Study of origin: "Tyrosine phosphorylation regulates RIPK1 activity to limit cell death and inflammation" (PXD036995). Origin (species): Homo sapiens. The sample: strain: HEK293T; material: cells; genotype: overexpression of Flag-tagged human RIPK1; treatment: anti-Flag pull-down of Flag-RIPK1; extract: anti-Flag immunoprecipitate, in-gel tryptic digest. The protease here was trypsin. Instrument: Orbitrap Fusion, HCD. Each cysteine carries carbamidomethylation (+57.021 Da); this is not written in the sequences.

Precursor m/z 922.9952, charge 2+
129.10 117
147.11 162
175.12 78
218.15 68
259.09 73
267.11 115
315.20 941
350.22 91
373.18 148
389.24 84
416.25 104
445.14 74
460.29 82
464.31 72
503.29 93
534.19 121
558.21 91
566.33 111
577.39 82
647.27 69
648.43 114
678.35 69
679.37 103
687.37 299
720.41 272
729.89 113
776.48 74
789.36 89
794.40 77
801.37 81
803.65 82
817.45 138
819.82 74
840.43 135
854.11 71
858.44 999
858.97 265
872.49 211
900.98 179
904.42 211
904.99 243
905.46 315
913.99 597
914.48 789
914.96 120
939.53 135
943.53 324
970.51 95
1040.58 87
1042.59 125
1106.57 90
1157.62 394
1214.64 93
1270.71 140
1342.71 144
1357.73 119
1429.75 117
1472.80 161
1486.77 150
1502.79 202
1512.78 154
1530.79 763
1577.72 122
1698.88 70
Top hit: ESRPGLVTVTSSQSTPAK, probability 0.99
Modified residues: none | Molecular formula: C77H133N23O29 | Monoisotopic mass: 1843.9640 Da | Mass error: +6.4 ppm | Bonds covered: 10 of 17 | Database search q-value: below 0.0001 | Protein match: Denticleless protein homolog (DTL, Q9NZJ0) | Species: Homo sapiens | Measured neutral mass: 1843.976 Da | Order not fixed by the main ion series: E1-R3, P4-V7, T8-V9
Peaks accounted for: 129.10 -> y1-H2O | 147.11 -> y1 | 218.15 -> y2 | 315.20 -> y3 | 373.18 -> b3 | 416.25 -> y4 | 503.29 -> y5 | 679.37 -> y14-H2O++ | 913.99 -> precursor-H2O++ | 914.48 -> precursor-NH3++ | 939.53 -> b9 | 1040.58 -> b10 | 1106.57 -> y11 | 1214.64 -> b12 | 1342.71 -> b13 | 1357.73 -> y14-H2O | 1429.75 -> b14 | 1472.80 -> y15 | 1502.79 -> a15 | 1512.78 -> b15-H2O | 1530.79 -> b15 | 1698.88 -> b17
Another precursor seems to contribute: EEETSIDVAGKPNEVTK/2 at m/z 923.45, with 259.09 -> b2 | 687.37 -> y6 | 872.49 -> y8 | 943.53 -> y9 | 1042.59 -> y10 | 1157.62 -> y11 | 1270.71 -> y12